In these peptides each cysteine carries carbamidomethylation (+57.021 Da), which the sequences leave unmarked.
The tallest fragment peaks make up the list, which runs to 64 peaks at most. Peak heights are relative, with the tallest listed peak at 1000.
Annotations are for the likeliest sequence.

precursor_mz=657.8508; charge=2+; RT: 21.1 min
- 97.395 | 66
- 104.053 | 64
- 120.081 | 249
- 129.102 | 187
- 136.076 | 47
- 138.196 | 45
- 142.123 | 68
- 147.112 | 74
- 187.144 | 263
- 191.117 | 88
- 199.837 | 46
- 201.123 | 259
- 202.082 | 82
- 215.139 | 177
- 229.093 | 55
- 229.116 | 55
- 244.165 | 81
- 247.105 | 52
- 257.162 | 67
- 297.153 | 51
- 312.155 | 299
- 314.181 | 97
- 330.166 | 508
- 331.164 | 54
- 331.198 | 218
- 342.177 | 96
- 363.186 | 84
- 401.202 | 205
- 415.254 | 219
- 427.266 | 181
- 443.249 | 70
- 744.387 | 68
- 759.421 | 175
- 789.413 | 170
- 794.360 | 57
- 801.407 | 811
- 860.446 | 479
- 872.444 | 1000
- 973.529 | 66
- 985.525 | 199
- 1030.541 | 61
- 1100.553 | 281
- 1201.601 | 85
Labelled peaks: {"129.102": "y1-H2O+", "147.112": "y1+", "187.144": "a2+", "201.123": "DI-CO internal", "215.139": "b2+", "229.116": "DI internal", "244.165": "y2+", "312.155": "b3-H2O+", "330.166": "b3+", "331.198": "y3+", "342.177": "GGQV internal", "401.202": "TDIA internal", "415.254": "a4+", "443.249": "b4+", "744.387": "y7+", "801.407": "y8+", "872.444": "y9+", "985.525": "y10+", "1100.553": "y11+", "1201.601": "y12+"}
Peptide: LTDIAGGQVESPK
Conf.: 99%
Modifications: none; Calculated mass: 1313.6827 Da; Error: +3.3 ppm; Share of listed intensity explained: 68%; Cleavages seen: 9 of 12; Order taken from the database: G7-E10

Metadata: The origin of the sample is Nezara viridula. Experimental condition: material: salivary glands; sex and stage: mature female; extract: soluble protein extract, trypsin digest. For digestion, trypsin was used. The instrument in this experiment was Q Exactive Plus.